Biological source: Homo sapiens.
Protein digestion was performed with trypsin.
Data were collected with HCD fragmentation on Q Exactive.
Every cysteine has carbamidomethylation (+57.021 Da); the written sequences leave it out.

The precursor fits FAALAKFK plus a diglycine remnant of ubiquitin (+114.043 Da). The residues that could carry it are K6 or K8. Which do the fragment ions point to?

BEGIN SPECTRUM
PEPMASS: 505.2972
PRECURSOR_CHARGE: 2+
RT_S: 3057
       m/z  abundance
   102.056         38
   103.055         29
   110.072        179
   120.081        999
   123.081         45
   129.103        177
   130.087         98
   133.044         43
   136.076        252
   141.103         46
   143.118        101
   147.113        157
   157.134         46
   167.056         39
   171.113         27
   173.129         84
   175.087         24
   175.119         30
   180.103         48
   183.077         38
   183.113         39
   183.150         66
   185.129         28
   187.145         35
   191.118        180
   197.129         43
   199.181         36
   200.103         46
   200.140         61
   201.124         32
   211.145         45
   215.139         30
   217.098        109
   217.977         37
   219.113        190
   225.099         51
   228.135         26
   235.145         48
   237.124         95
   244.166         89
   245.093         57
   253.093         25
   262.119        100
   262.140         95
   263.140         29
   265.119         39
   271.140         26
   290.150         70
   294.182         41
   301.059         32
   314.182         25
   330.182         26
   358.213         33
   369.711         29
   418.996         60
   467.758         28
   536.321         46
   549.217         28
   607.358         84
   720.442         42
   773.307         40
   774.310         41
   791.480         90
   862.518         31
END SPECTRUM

There is a fit between y1 at 147.113 and y2 at 294.182 and K6, and none between y1 at 147.113 and y2 at 294.182 and K8. The modified residue is K6: FAALAK(gg)FK.

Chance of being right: 0.99
Peak assignments: [(120.08, "imm. F"), (129.10, "y1-H2O"), (130.09, "y1-NH3"), (147.11, "y1"), (157.13, "internal-AL-CO"), (185.13, "internal-AL"), (191.12, "a2"), (219.11, "b2"), (290.15, "b3"), (294.18, "y2"), (314.18, "internal-AK(gg)"), (536.32, "y3"), (607.36, "y4"), (720.44, "y5"), (791.48, "y6"), (862.52, "y7")]